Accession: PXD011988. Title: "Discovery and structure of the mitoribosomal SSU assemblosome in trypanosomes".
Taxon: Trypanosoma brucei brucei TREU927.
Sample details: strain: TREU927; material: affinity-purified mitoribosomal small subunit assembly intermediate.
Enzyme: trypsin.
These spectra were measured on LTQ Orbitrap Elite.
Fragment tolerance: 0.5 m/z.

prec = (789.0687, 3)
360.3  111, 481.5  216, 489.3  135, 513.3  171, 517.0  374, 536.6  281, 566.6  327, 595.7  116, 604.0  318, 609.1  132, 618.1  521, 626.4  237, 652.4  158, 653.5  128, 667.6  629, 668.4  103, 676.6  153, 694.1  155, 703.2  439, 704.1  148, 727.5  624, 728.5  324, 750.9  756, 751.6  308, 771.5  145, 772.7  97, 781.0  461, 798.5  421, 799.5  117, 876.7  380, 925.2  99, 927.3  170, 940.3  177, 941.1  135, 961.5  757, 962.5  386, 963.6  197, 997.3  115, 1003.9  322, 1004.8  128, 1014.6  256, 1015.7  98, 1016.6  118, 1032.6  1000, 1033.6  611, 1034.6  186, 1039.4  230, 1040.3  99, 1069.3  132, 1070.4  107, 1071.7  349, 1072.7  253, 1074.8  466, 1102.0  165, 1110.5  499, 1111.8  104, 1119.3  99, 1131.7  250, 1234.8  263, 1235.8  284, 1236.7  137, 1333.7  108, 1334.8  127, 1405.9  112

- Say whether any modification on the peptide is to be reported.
  Nope.

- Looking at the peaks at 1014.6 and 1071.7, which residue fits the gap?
  The peaks are 57.1 apart, matching glycine (G) with residue mass 57.0.

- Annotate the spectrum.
  y4 (360.3); y9²⁺ (481.5); y5 (489.3); b5 (513.3); y10²⁺ (517.0); b11²⁺ (536.6); y11²⁺ (566.6); b12-H2O²⁺ (609.1); b12²⁺ (618.1); y6 (626.4); b13²⁺ (667.6); y13²⁺ (676.6); b14-H2O²⁺ (694.1); b14²⁺ (703.2); y7 (727.5); y7 iso1 (728.5); y22³⁺ (750.9); y8 (798.5); y8 iso1 (799.5); y18²⁺ (927.3); y9 (961.5); y9 iso1 (962.5); b19²⁺ (1003.9); b10 (1014.6); b10 iso1 (1015.7); y10 (1032.6); b20²⁺ (1039.4); y21²⁺ (1069.3); b11 (1071.7); b11 iso1 (1072.7); b21²⁺ (1074.8); b22²⁺ (1110.5); y11 (1131.7); b12 (1234.8); b13 (1333.7)

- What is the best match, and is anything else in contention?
  DLAGRPTVGFGYVAYATHEAAAK - 99%

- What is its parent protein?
  Polyadenylate-binding protein (Tb09.211.2150, Q38DU2), residues 217 to 239.

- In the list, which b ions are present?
  b5, b10, b11, b12, b13, b14, b19, b20, b21 and b22.

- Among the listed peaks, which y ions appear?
  y4, y5, y6, y7, y8, y9, y10, y11, y13, y18, y21 and y22.

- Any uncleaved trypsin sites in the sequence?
  It has none.